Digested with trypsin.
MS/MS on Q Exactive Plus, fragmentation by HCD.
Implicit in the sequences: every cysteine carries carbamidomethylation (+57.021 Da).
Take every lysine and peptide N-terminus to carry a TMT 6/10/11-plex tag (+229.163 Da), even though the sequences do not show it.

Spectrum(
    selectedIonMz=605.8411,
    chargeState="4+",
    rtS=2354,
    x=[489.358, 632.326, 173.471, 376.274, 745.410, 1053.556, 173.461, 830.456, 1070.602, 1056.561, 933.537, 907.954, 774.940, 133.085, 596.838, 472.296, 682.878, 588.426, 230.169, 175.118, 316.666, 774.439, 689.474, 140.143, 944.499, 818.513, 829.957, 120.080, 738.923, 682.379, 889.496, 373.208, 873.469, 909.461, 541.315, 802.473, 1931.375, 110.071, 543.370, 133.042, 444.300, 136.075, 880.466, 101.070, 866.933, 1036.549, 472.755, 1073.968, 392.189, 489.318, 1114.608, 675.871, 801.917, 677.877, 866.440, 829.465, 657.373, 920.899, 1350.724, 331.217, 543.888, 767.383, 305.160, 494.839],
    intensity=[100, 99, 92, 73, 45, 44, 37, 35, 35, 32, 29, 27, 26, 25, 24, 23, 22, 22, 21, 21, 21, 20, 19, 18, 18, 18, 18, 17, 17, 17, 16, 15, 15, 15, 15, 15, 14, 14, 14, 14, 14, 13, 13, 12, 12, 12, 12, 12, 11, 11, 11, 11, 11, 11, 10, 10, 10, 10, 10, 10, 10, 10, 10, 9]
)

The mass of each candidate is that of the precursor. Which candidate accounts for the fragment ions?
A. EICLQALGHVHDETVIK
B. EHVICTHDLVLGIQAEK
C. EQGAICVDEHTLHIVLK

It's A: EICLQALGHVHDETVIK.

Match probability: 0.99
Fragment matches: 101.070 = Imm-Q; 110.071 = Imm-H; 133.042 = Imm-C(cam); 230.169 = intact tag; 331.217 = a1+; 376.274 = y1+; 444.300 = a2+; 472.296 = b2+; 489.358 = y2+; 588.426 = y3+; 632.326 = b3+; 675.871 = b10++; 682.379 = y10++; 682.878 = y10++ M+1; 689.474 = y4+; 738.923 = y11++; 745.410 = b4+; 774.439 = y12++; 774.940 = y12++ M+1; 801.917 = b12++; 818.513 = y5+; 829.465 = y13-H2O++; 829.957 = y13-NH3++; 830.456 = y13-NH3++ M+1; 866.440 = b13++; 873.469 = b5+; 907.954 = b14-H2O++; 933.537 = y6+; 944.499 = b6+; 1070.602 = y7+; 1114.608 = b8+